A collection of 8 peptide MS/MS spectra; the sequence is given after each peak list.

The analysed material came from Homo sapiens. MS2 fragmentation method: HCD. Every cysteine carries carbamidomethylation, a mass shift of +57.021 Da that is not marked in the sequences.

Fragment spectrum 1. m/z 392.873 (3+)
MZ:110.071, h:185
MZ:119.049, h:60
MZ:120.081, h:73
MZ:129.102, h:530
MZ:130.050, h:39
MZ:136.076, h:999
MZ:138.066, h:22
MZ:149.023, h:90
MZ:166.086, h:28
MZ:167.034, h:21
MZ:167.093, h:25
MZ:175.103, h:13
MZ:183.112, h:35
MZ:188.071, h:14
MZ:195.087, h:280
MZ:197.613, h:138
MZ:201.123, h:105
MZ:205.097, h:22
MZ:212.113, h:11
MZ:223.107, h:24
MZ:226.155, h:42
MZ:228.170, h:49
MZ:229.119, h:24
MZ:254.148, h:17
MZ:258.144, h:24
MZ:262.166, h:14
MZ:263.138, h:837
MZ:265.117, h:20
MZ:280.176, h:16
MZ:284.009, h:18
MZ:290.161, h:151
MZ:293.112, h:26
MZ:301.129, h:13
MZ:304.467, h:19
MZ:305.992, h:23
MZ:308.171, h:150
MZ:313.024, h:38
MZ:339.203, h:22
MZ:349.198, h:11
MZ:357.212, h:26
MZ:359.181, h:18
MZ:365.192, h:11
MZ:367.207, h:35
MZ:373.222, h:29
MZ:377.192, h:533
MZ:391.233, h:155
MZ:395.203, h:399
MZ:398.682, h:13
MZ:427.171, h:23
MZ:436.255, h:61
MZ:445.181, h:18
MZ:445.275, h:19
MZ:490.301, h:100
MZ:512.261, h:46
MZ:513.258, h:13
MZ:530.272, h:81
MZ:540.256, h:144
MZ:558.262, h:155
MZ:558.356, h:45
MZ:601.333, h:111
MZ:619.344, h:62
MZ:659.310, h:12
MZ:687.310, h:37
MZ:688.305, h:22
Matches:
1. HGLSYEVKPF (almost certain, 99%)
Modifications: none
Annotation:
MZ:110.071, h:185, annotation:imm(H)
MZ:119.049, h:60, annotation:none
MZ:120.081, h:73, annotation:imm(F)
MZ:129.102, h:530, annotation:none
MZ:130.050, h:39, annotation:none
MZ:136.076, h:999, annotation:imm(Y)
MZ:138.066, h:22, annotation:none
MZ:149.023, h:90, annotation:none
MZ:166.086, h:28, annotation:y1
MZ:167.034, h:21, annotation:none
MZ:167.093, h:25, annotation:a2
MZ:175.103, h:13, annotation:none
MZ:183.112, h:35, annotation:int(LS-H2O)
MZ:188.071, h:14, annotation:none
MZ:195.087, h:280, annotation:b2
MZ:197.613, h:138, annotation:none
MZ:201.123, h:105, annotation:int(LS)
MZ:205.097, h:22, annotation:none
MZ:212.113, h:11, annotation:none
MZ:223.107, h:24, annotation:none
MZ:226.155, h:42, annotation:int(KP)
MZ:228.170, h:49, annotation:int(VK)
MZ:229.119, h:24, annotation:int(EV)
MZ:254.148, h:17, annotation:none
MZ:258.144, h:24, annotation:int(GLS)
MZ:262.166, h:14, annotation:none
MZ:263.138, h:837, annotation:y2
MZ:265.117, h:20, annotation:int(YE-CO)
MZ:280.176, h:16, annotation:a3
MZ:284.009, h:18, annotation:none
MZ:290.161, h:151, annotation:b3-H2O
MZ:293.112, h:26, annotation:int(YE)
MZ:301.129, h:13, annotation:none
MZ:304.467, h:19, annotation:none
MZ:305.992, h:23, annotation:none
MZ:308.171, h:150, annotation:b3
MZ:313.024, h:38, annotation:none
MZ:339.203, h:22, annotation:int(EVK-H2O)
MZ:349.198, h:11, annotation:none
MZ:357.212, h:26, annotation:int(EVK)
MZ:359.181, h:18, annotation:none
MZ:365.192, h:11, annotation:none
MZ:367.207, h:35, annotation:a4
MZ:373.222, h:29, annotation:y3-H2O
MZ:377.192, h:533, annotation:b4-H2O
MZ:391.233, h:155, annotation:y3
MZ:395.203, h:399, annotation:b4
MZ:398.682, h:13, annotation:none
MZ:427.171, h:23, annotation:none
MZ:436.255, h:61, annotation:none
MZ:445.181, h:18, annotation:none
MZ:445.275, h:19, annotation:none
MZ:490.301, h:100, annotation:y4
MZ:512.261, h:46, annotation:none
MZ:513.258, h:13, annotation:none
MZ:530.272, h:81, annotation:a5
MZ:540.256, h:144, annotation:b5-H2O
MZ:558.262, h:155, annotation:b5
MZ:558.356, h:45, annotation:none
MZ:601.333, h:111, annotation:y5-H2O
MZ:619.344, h:62, annotation:y5
MZ:659.310, h:12, annotation:a6
MZ:687.310, h:37, annotation:b6
MZ:688.305, h:22, annotation:none

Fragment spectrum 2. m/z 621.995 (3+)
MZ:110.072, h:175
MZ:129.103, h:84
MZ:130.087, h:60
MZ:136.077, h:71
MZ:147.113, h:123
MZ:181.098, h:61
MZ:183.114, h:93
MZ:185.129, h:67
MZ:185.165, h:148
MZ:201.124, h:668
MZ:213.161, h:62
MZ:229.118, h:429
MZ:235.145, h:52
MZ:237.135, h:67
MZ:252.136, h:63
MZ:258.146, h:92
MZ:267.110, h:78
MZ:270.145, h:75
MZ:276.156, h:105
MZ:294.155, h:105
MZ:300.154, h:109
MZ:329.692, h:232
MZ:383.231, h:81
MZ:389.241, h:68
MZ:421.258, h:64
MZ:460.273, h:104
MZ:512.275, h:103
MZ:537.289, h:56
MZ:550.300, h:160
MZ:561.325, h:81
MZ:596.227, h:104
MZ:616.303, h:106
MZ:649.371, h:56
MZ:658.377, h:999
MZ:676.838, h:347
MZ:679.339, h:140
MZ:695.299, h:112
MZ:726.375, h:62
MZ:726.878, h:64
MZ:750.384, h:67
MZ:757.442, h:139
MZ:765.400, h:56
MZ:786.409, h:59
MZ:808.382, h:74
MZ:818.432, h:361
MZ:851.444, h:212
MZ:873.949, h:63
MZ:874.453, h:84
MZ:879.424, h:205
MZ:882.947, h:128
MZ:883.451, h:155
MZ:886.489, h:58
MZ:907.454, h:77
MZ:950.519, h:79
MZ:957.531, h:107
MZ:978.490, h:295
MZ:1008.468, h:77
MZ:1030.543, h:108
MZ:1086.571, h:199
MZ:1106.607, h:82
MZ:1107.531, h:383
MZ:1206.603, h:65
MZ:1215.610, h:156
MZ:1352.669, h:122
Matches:
1. VEALVHEEAEVPTALEK (almost certain, 99%)
Modifications: none
Annotation:
MZ:110.072, h:175, annotation:imm(H)
MZ:129.103, h:84, annotation:y1-H2O
MZ:130.087, h:60, annotation:y1-NH3
MZ:136.077, h:71, annotation:none
MZ:147.113, h:123, annotation:y1
MZ:181.098, h:61, annotation:none
MZ:183.114, h:93, annotation:none
MZ:185.129, h:67, annotation:int(AL)
MZ:185.165, h:148, annotation:int(LV-CO)
MZ:201.124, h:668, annotation:a2
MZ:213.161, h:62, annotation:int(LV)
MZ:229.118, h:429, annotation:b2
MZ:235.145, h:52, annotation:none
MZ:237.135, h:67, annotation:int(VH)
MZ:252.136, h:63, annotation:int(PTA-H2O)
MZ:258.146, h:92, annotation:y2-H2O
MZ:267.110, h:78, annotation:int(HE)
MZ:270.145, h:75, annotation:int(PTA)
MZ:276.156, h:105, annotation:y2
MZ:294.155, h:105, annotation:none
MZ:300.154, h:109, annotation:b3
MZ:329.692, h:232, annotation:y6^2+
MZ:383.231, h:81, annotation:int(PTAL)
MZ:389.241, h:68, annotation:y3
MZ:421.258, h:64, annotation:int(ALVH)
MZ:460.273, h:104, annotation:y4
MZ:512.275, h:103, annotation:int(PTALE)
MZ:537.289, h:56, annotation:none
MZ:550.300, h:160, annotation:none
MZ:561.325, h:81, annotation:y5
MZ:596.227, h:104, annotation:none
MZ:616.303, h:106, annotation:none
MZ:649.371, h:56, annotation:b6
MZ:658.377, h:999, annotation:y6
MZ:676.838, h:347, annotation:y12^2+
MZ:679.339, h:140, annotation:none
MZ:695.299, h:112, annotation:none
MZ:726.375, h:62, annotation:y13^2+
MZ:726.878, h:64, annotation:y13^2+ 13C
MZ:750.384, h:67, annotation:none
MZ:757.442, h:139, annotation:y7
MZ:765.400, h:56, annotation:none
MZ:786.409, h:59, annotation:none
MZ:808.382, h:74, annotation:none
MZ:818.432, h:361, annotation:y15^2+
MZ:851.444, h:212, annotation:none
MZ:873.949, h:63, annotation:y16-H2O^2+
MZ:874.453, h:84, annotation:y16-NH3^2+
MZ:879.424, h:205, annotation:none
MZ:882.947, h:128, annotation:y16^2+
MZ:883.451, h:155, annotation:y16^2+ 13C
MZ:886.489, h:58, annotation:y8
MZ:907.454, h:77, annotation:b8
MZ:950.519, h:79, annotation:none
MZ:957.531, h:107, annotation:y9
MZ:978.490, h:295, annotation:b9
MZ:1008.468, h:77, annotation:none
MZ:1030.543, h:108, annotation:none
MZ:1086.571, h:199, annotation:y10
MZ:1106.607, h:82, annotation:none
MZ:1107.531, h:383, annotation:b10
MZ:1206.603, h:65, annotation:b11
MZ:1215.610, h:156, annotation:y11
MZ:1352.669, h:122, annotation:y12

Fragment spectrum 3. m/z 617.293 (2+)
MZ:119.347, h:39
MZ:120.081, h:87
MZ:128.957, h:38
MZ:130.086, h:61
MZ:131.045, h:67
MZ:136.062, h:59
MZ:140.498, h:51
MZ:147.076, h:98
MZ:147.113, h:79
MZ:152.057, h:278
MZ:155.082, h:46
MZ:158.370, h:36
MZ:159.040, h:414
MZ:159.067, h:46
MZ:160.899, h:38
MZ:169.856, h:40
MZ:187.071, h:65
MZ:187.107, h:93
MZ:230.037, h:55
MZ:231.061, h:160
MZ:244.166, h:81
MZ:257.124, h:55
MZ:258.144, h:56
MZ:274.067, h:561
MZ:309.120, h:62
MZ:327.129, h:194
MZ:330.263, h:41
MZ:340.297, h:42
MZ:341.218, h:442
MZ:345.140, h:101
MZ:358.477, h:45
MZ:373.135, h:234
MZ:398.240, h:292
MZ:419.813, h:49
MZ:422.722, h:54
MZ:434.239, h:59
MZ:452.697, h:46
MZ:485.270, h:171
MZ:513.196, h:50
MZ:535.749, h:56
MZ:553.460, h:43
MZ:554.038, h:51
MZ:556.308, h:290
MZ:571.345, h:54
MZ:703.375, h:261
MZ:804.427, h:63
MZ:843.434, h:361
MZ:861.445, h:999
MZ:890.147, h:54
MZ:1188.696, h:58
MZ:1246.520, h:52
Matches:
1. [Carbamyl]-DDVGTFASGPPK (almost certain, 99%)
Modifications: carbamylation on the N-terminus
Annotation:
MZ:119.347, h:39, annotation:none
MZ:120.081, h:87, annotation:imm(F)
MZ:128.957, h:38, annotation:none
MZ:130.086, h:61, annotation:y1-NH3
MZ:131.045, h:67, annotation:a1
MZ:136.062, h:59, annotation:none
MZ:140.498, h:51, annotation:none
MZ:147.076, h:98, annotation:none
MZ:147.113, h:79, annotation:y1
MZ:152.057, h:278, annotation:none
MZ:155.082, h:46, annotation:int(GP)
MZ:158.370, h:36, annotation:none
MZ:159.040, h:414, annotation:b1
MZ:159.067, h:46, annotation:none
MZ:160.899, h:38, annotation:none
MZ:169.856, h:40, annotation:none
MZ:187.071, h:65, annotation:none
MZ:187.107, h:93, annotation:none
MZ:230.037, h:55, annotation:none
MZ:231.061, h:160, annotation:none
MZ:244.166, h:81, annotation:y2
MZ:257.124, h:55, annotation:none
MZ:258.144, h:56, annotation:int(VGT)
MZ:274.067, h:561, annotation:b2
MZ:309.120, h:62, annotation:none
MZ:327.129, h:194, annotation:none
MZ:330.263, h:41, annotation:none
MZ:340.297, h:42, annotation:none
MZ:341.218, h:442, annotation:y3
MZ:345.140, h:101, annotation:a3
MZ:358.477, h:45, annotation:none
MZ:373.135, h:234, annotation:b3
MZ:398.240, h:292, annotation:y4
MZ:419.813, h:49, annotation:none
MZ:422.722, h:54, annotation:none
MZ:434.239, h:59, annotation:none
MZ:452.697, h:46, annotation:none
MZ:485.270, h:171, annotation:y5
MZ:513.196, h:50, annotation:b5-H2O
MZ:535.749, h:56, annotation:none
MZ:553.460, h:43, annotation:none
MZ:554.038, h:51, annotation:none
MZ:556.308, h:290, annotation:y6
MZ:571.345, h:54, annotation:none
MZ:703.375, h:261, annotation:y7
MZ:804.427, h:63, annotation:y8
MZ:843.434, h:361, annotation:y9-H2O
MZ:861.445, h:999, annotation:y9
MZ:890.147, h:54, annotation:none
MZ:1188.696, h:58, annotation:none
MZ:1246.520, h:52, annotation:none

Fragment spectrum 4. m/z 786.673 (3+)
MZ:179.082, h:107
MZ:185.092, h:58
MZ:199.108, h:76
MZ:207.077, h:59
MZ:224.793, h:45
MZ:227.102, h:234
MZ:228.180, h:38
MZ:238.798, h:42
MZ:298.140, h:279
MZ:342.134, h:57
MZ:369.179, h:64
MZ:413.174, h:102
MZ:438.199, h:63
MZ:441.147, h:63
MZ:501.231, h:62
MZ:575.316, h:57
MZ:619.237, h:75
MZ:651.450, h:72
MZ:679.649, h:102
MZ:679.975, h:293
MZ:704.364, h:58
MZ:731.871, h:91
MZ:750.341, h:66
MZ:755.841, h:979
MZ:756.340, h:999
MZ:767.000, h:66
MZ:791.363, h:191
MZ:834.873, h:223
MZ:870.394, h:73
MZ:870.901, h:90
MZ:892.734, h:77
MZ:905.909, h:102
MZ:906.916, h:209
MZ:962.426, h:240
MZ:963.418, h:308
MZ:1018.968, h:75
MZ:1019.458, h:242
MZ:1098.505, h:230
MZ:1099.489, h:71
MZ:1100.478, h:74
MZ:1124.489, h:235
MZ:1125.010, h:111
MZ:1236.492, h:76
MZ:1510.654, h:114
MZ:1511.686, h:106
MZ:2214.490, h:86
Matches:
1. [Carbamyl]-YDPEAASAPGSGNPCHEASAAQK (almost certain, 99%)
Modifications: carbamylation on the N-terminus
Annotation:
MZ:179.082, h:107, annotation:a1
MZ:185.092, h:58, annotation:none
MZ:199.108, h:76, annotation:none
MZ:207.077, h:59, annotation:b1
MZ:224.793, h:45, annotation:none
MZ:227.102, h:234, annotation:none
MZ:228.180, h:38, annotation:none
MZ:238.798, h:42, annotation:none
MZ:298.140, h:279, annotation:int(PEA)
MZ:342.134, h:57, annotation:none
MZ:369.179, h:64, annotation:int(PEAA)
MZ:413.174, h:102, annotation:none
MZ:438.199, h:63, annotation:none
MZ:441.147, h:63, annotation:none
MZ:501.231, h:62, annotation:y9^2+
MZ:575.316, h:57, annotation:y6
MZ:619.237, h:75, annotation:b5
MZ:651.450, h:72, annotation:none
MZ:679.649, h:102, annotation:none
MZ:679.975, h:293, annotation:none
MZ:704.364, h:58, annotation:y7
MZ:731.871, h:91, annotation:none
MZ:750.341, h:66, annotation:none
MZ:755.841, h:979, annotation:y15^2+
MZ:756.340, h:999, annotation:y15^2+ 13C
MZ:767.000, h:66, annotation:none
MZ:791.363, h:191, annotation:y16^2+
MZ:834.873, h:223, annotation:y17^2+
MZ:870.394, h:73, annotation:y18^2+
MZ:870.901, h:90, annotation:y18^2+ 13C
MZ:892.734, h:77, annotation:none
MZ:905.909, h:102, annotation:y19^2+
MZ:906.916, h:209, annotation:none
MZ:962.426, h:240, annotation:none
MZ:963.418, h:308, annotation:none
MZ:1018.968, h:75, annotation:y21^2+
MZ:1019.458, h:242, annotation:none
MZ:1098.505, h:230, annotation:y10
MZ:1099.489, h:71, annotation:none
MZ:1100.478, h:74, annotation:none
MZ:1124.489, h:235, annotation:none
MZ:1125.010, h:111, annotation:none
MZ:1236.492, h:76, annotation:none
MZ:1510.654, h:114, annotation:y15
MZ:1511.686, h:106, annotation:none
MZ:2214.490, h:86, annotation:none

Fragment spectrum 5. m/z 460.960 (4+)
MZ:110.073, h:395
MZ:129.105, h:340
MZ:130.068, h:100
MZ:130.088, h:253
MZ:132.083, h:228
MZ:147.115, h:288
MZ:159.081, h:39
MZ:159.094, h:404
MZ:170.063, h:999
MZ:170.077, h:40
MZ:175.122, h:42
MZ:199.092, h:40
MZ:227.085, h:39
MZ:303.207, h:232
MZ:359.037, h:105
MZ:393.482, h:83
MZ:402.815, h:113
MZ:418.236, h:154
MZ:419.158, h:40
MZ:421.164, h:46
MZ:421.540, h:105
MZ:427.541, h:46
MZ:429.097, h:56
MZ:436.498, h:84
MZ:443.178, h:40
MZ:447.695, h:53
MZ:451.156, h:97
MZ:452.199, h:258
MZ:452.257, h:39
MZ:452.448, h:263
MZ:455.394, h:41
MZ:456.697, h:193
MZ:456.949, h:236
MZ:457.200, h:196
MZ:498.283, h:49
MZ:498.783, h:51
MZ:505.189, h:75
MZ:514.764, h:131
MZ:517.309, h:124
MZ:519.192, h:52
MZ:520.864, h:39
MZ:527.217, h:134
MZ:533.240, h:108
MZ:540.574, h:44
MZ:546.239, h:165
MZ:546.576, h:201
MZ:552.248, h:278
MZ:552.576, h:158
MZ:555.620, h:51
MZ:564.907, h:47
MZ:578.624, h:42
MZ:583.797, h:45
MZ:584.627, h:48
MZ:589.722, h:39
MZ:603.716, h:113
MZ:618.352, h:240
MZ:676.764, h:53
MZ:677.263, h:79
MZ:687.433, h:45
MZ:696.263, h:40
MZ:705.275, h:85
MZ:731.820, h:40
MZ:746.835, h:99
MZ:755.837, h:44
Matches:
1. WGSTN[Deamidated]EHGSEHTVDGVK (highly likely, 85%)
2. something else (less likely, 15%)
Modifications: deamidation on N5
Annotation:
MZ:110.073, h:395, annotation:imm(H)
MZ:129.105, h:340, annotation:y1-H2O
MZ:130.068, h:100, annotation:none
MZ:130.088, h:253, annotation:y1-NH3
MZ:132.083, h:228, annotation:none
MZ:147.115, h:288, annotation:y1
MZ:159.081, h:39, annotation:none
MZ:159.094, h:404, annotation:imm(W)
MZ:170.063, h:999, annotation:none
MZ:170.077, h:40, annotation:none
MZ:175.122, h:42, annotation:none
MZ:199.092, h:40, annotation:none
MZ:227.085, h:39, annotation:none
MZ:303.207, h:232, annotation:y3
MZ:359.037, h:105, annotation:none
MZ:393.482, h:83, annotation:none
MZ:402.815, h:113, annotation:none
MZ:418.236, h:154, annotation:y4
MZ:419.158, h:40, annotation:none
MZ:421.164, h:46, annotation:none
MZ:421.540, h:105, annotation:none
MZ:427.541, h:46, annotation:none
MZ:429.097, h:56, annotation:none
MZ:436.498, h:84, annotation:none
MZ:443.178, h:40, annotation:none
MZ:447.695, h:53, annotation:none
MZ:451.156, h:97, annotation:none
MZ:452.199, h:258, annotation:none
MZ:452.257, h:39, annotation:none
MZ:452.448, h:263, annotation:none
MZ:455.394, h:41, annotation:none
MZ:456.697, h:193, annotation:p-NH3^4+
MZ:456.949, h:236, annotation:p-NH3^4+ 13C
MZ:457.200, h:196, annotation:p-NH3^4+ 13C2
MZ:498.283, h:49, annotation:none
MZ:498.783, h:51, annotation:none
MZ:505.189, h:75, annotation:none
MZ:514.764, h:131, annotation:y10^2+
MZ:517.309, h:124, annotation:y5
MZ:519.192, h:52, annotation:none
MZ:520.864, h:39, annotation:none
MZ:527.217, h:134, annotation:none
MZ:533.240, h:108, annotation:y15^3+
MZ:540.574, h:44, annotation:none
MZ:546.239, h:165, annotation:none
MZ:546.576, h:201, annotation:none
MZ:552.248, h:278, annotation:y16^3+
MZ:552.576, h:158, annotation:none
MZ:555.620, h:51, annotation:none
MZ:564.907, h:47, annotation:none
MZ:578.624, h:42, annotation:none
MZ:583.797, h:45, annotation:none
MZ:584.627, h:48, annotation:none
MZ:589.722, h:39, annotation:none
MZ:603.716, h:113, annotation:b11-NH3^2+
MZ:618.352, h:240, annotation:y6
MZ:676.764, h:53, annotation:none
MZ:677.263, h:79, annotation:none
MZ:687.433, h:45, annotation:none
MZ:696.263, h:40, annotation:none
MZ:705.275, h:85, annotation:none
MZ:731.820, h:40, annotation:none
MZ:746.835, h:99, annotation:y14-H2O^2+
MZ:755.837, h:44, annotation:y14^2+

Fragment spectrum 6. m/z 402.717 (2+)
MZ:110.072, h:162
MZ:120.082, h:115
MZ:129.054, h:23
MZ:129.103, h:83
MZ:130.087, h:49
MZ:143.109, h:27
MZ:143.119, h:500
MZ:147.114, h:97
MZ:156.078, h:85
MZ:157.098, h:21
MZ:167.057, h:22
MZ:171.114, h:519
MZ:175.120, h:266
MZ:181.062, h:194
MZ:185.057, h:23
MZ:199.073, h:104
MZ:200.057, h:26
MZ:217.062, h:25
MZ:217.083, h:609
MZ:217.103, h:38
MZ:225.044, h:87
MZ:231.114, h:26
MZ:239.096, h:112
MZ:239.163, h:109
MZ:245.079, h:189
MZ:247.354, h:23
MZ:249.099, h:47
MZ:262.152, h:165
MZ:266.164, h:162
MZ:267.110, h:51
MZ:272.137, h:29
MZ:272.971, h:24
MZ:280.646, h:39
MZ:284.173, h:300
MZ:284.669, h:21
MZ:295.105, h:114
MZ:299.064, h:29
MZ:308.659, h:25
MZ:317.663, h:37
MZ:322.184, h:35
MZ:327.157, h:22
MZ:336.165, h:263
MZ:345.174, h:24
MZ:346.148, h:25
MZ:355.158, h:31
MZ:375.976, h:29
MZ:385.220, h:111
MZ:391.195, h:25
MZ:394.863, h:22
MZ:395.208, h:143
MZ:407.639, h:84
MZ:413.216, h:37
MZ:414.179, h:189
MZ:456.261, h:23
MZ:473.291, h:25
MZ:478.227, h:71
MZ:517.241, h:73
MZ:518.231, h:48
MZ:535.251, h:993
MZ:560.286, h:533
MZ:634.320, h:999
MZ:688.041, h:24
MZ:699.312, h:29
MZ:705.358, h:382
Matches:
1. VAVGSESR (almost certain, 99%)
Modifications: none
Annotation:
MZ:110.072, h:162, annotation:none
MZ:120.082, h:115, annotation:none
MZ:129.054, h:23, annotation:none
MZ:129.103, h:83, annotation:int(VG-CO)
MZ:130.087, h:49, annotation:none
MZ:143.109, h:27, annotation:none
MZ:143.119, h:500, annotation:a2
MZ:147.114, h:97, annotation:none
MZ:156.078, h:85, annotation:none
MZ:157.098, h:21, annotation:int(VG)
MZ:167.057, h:22, annotation:none
MZ:171.114, h:519, annotation:b2
MZ:175.120, h:266, annotation:y1
MZ:181.062, h:194, annotation:none
MZ:185.057, h:23, annotation:none
MZ:199.073, h:104, annotation:int(SE-H2O)
MZ:200.057, h:26, annotation:none
MZ:217.062, h:25, annotation:none
MZ:217.083, h:609, annotation:int(SE)
MZ:217.103, h:38, annotation:none
MZ:225.044, h:87, annotation:none
MZ:231.114, h:26, annotation:none
MZ:239.096, h:112, annotation:none
MZ:239.163, h:109, annotation:none
MZ:245.079, h:189, annotation:none
MZ:247.354, h:23, annotation:none
MZ:249.099, h:47, annotation:none
MZ:262.152, h:165, annotation:y2
MZ:266.164, h:162, annotation:none
MZ:267.110, h:51, annotation:none
MZ:272.137, h:29, annotation:none
MZ:272.971, h:24, annotation:none
MZ:280.646, h:39, annotation:none
MZ:284.173, h:300, annotation:none
MZ:284.669, h:21, annotation:none
MZ:295.105, h:114, annotation:none
MZ:299.064, h:29, annotation:none
MZ:308.659, h:25, annotation:y6-H2O^2+
MZ:317.663, h:37, annotation:y6^2+
MZ:322.184, h:35, annotation:none
MZ:327.157, h:22, annotation:none
MZ:336.165, h:263, annotation:none
MZ:345.174, h:24, annotation:none
MZ:346.148, h:25, annotation:none
MZ:355.158, h:31, annotation:none
MZ:375.976, h:29, annotation:none
MZ:385.220, h:111, annotation:none
MZ:391.195, h:25, annotation:y3
MZ:394.863, h:22, annotation:none
MZ:395.208, h:143, annotation:none
MZ:407.639, h:84, annotation:none
MZ:413.216, h:37, annotation:none
MZ:414.179, h:189, annotation:none
MZ:456.261, h:23, annotation:none
MZ:473.291, h:25, annotation:none
MZ:478.227, h:71, annotation:y4
MZ:517.241, h:73, annotation:y5-H2O
MZ:518.231, h:48, annotation:none
MZ:535.251, h:993, annotation:y5
MZ:560.286, h:533, annotation:none
MZ:634.320, h:999, annotation:y6
MZ:688.041, h:24, annotation:none
MZ:699.312, h:29, annotation:none
MZ:705.358, h:382, annotation:y7

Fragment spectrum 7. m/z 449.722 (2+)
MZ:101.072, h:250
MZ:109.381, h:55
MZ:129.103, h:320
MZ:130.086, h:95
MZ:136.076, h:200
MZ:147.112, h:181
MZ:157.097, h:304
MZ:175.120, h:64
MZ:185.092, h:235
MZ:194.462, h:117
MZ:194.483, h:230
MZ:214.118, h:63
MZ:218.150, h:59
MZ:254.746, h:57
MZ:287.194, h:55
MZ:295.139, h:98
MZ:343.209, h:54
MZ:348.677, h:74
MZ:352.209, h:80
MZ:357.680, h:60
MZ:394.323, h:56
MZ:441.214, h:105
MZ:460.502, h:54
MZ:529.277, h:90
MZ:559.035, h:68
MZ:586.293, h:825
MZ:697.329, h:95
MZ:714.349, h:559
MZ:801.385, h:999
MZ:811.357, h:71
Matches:
1. PSQGGEAPR (highly likely, 90%)
Modifications: none
Annotation:
MZ:101.072, h:250, annotation:imm(Q)
MZ:109.381, h:55, annotation:none
MZ:129.103, h:320, annotation:none
MZ:130.086, h:95, annotation:none
MZ:136.076, h:200, annotation:none
MZ:147.112, h:181, annotation:none
MZ:157.097, h:304, annotation:a2
MZ:175.120, h:64, annotation:y1
MZ:185.092, h:235, annotation:b2
MZ:194.462, h:117, annotation:none
MZ:194.483, h:230, annotation:none
MZ:214.118, h:63, annotation:none
MZ:218.150, h:59, annotation:none
MZ:254.746, h:57, annotation:none
MZ:287.194, h:55, annotation:none
MZ:295.139, h:98, annotation:b3-H2O
MZ:343.209, h:54, annotation:y3
MZ:348.677, h:74, annotation:y7-H2O^2+
MZ:352.209, h:80, annotation:none
MZ:357.680, h:60, annotation:y7^2+
MZ:394.323, h:56, annotation:none
MZ:441.214, h:105, annotation:p-NH3^2+
MZ:460.502, h:54, annotation:none
MZ:529.277, h:90, annotation:y5
MZ:559.035, h:68, annotation:none
MZ:586.293, h:825, annotation:y6
MZ:697.329, h:95, annotation:y7-NH3
MZ:714.349, h:559, annotation:y7
MZ:801.385, h:999, annotation:y8
MZ:811.357, h:71, annotation:none

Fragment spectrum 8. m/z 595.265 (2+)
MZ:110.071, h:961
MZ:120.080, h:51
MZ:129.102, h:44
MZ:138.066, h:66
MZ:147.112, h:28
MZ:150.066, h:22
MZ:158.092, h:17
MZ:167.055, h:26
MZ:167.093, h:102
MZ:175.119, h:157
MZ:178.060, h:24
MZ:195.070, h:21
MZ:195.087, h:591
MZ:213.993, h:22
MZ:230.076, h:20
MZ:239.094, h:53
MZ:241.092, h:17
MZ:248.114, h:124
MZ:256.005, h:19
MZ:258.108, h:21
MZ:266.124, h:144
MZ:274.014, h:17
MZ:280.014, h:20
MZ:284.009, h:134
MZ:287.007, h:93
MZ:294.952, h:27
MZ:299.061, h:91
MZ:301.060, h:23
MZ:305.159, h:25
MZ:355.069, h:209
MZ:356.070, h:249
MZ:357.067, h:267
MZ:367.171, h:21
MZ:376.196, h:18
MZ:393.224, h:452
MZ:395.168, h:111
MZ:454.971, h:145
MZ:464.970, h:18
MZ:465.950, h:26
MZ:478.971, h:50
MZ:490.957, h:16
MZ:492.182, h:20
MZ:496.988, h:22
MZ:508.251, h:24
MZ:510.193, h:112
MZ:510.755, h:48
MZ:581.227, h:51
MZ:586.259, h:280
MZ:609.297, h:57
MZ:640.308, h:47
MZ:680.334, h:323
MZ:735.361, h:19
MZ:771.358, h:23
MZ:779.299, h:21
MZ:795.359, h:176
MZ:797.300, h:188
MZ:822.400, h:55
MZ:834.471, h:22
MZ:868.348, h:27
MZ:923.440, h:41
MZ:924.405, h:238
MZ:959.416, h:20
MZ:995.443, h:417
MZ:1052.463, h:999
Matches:
1. HGAEDATDAFR (almost certain, 99%)
Modifications: none
Annotation:
MZ:110.071, h:961, annotation:imm(H)
MZ:120.080, h:51, annotation:imm(F)
MZ:129.102, h:44, annotation:none
MZ:138.066, h:66, annotation:none
MZ:147.112, h:28, annotation:none
MZ:150.066, h:22, annotation:none
MZ:158.092, h:17, annotation:y1-NH3
MZ:167.055, h:26, annotation:none
MZ:167.093, h:102, annotation:a2
MZ:175.119, h:157, annotation:y1
MZ:178.060, h:24, annotation:none
MZ:195.070, h:21, annotation:none
MZ:195.087, h:591, annotation:b2
MZ:213.993, h:22, annotation:none
MZ:230.076, h:20, annotation:none
MZ:239.094, h:53, annotation:none
MZ:241.092, h:17, annotation:none
MZ:248.114, h:124, annotation:b3-H2O
MZ:256.005, h:19, annotation:none
MZ:258.108, h:21, annotation:int(GAE)
MZ:266.124, h:144, annotation:b3
MZ:274.014, h:17, annotation:none
MZ:280.014, h:20, annotation:none
MZ:284.009, h:134, annotation:none
MZ:287.007, h:93, annotation:none
MZ:294.952, h:27, annotation:none
MZ:299.061, h:91, annotation:none
MZ:301.060, h:23, annotation:none
MZ:305.159, h:25, annotation:none
MZ:355.069, h:209, annotation:none
MZ:356.070, h:249, annotation:none
MZ:357.067, h:267, annotation:none
MZ:367.171, h:21, annotation:a4
MZ:376.196, h:18, annotation:y3-NH3
MZ:393.224, h:452, annotation:y3
MZ:395.168, h:111, annotation:b4
MZ:454.971, h:145, annotation:none
MZ:464.970, h:18, annotation:none
MZ:465.950, h:26, annotation:none
MZ:478.971, h:50, annotation:none
MZ:490.957, h:16, annotation:none
MZ:492.182, h:20, annotation:b5-H2O
MZ:496.988, h:22, annotation:none
MZ:508.251, h:24, annotation:y4
MZ:510.193, h:112, annotation:b5
MZ:510.755, h:48, annotation:none
MZ:581.227, h:51, annotation:b6
MZ:586.259, h:280, annotation:p-H2O^2+
MZ:609.297, h:57, annotation:y5
MZ:640.308, h:47, annotation:none
MZ:680.334, h:323, annotation:y6
MZ:735.361, h:19, annotation:none
MZ:771.358, h:23, annotation:none
MZ:779.299, h:21, annotation:b8-H2O
MZ:795.359, h:176, annotation:y7
MZ:797.300, h:188, annotation:b8
MZ:822.400, h:55, annotation:none
MZ:834.471, h:22, annotation:none
MZ:868.348, h:27, annotation:b9
MZ:923.440, h:41, annotation:none
MZ:924.405, h:238, annotation:y8
MZ:959.416, h:20, annotation:none
MZ:995.443, h:417, annotation:y9
MZ:1052.463, h:999, annotation:y10